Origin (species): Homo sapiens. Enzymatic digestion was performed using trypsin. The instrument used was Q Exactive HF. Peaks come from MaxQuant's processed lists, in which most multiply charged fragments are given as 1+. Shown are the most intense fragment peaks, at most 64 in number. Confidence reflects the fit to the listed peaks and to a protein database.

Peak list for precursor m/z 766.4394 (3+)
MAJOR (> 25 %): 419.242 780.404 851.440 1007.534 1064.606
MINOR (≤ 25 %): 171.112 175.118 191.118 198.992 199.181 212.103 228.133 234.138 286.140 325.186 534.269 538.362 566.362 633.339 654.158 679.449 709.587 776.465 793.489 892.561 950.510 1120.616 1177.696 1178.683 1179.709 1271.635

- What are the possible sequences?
  #1 KPNLILNVDGLIGVAFVDMLR, very strong, 99%

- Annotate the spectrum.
  171.112 -> int GL, 175.118 -> y1, 212.103 -> int PN, 228.133 -> int NL, 286.140 -> int DGL, 325.186 -> int PNL, 419.242 -> y3, 534.269 -> y4, 566.362 -> b5, 633.339 -> y5, 679.449 -> b6, 776.465 -> b7-NH3, 780.404 -> y6, 793.489 -> b7, 851.440 -> y7, 892.561 -> b8, 950.510 -> y8, 1007.534 -> y9, 1064.606 -> b10, 1120.616 -> y10, 1177.696 -> b11

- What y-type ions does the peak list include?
  y1, y3, y4, y5, y6, y7, y8, y9 and y10.

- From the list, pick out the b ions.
  b5, b6, b7, b8, b10 and b11.